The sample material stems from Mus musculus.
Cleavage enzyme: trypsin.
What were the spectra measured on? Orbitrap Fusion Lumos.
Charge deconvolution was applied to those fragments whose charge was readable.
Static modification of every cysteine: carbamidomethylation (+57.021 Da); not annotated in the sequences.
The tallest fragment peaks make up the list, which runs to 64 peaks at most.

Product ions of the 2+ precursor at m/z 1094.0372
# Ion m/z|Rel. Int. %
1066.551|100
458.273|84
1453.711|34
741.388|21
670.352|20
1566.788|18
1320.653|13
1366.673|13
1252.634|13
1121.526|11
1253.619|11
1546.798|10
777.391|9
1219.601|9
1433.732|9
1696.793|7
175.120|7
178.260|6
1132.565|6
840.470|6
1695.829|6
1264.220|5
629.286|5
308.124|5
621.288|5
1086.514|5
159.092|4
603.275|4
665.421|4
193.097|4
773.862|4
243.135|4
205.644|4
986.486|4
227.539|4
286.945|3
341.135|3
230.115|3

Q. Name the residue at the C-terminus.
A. Arginine (R).

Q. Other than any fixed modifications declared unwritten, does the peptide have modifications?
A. No reportable modification.

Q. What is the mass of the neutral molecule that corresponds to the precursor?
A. From (m/z − 1.00728) × 2 we get 2186.060 Da.

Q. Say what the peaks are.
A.
mz,ion
175.12,y1
458.27,y4
670.35,y6
741.39,y7
1066.55,y10
1252.63,y11
1366.67,y12
1453.71,y13
1566.79,y14
1695.83,y15
986.49,y17++
621.29,b6
1121.53,b10
603.28,b6-H2O
243.14,LE internal
308.12,SGY internal
159.09,Imm-W

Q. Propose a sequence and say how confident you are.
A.
  ASGYLELSNWPEVAPDPSVR - 99%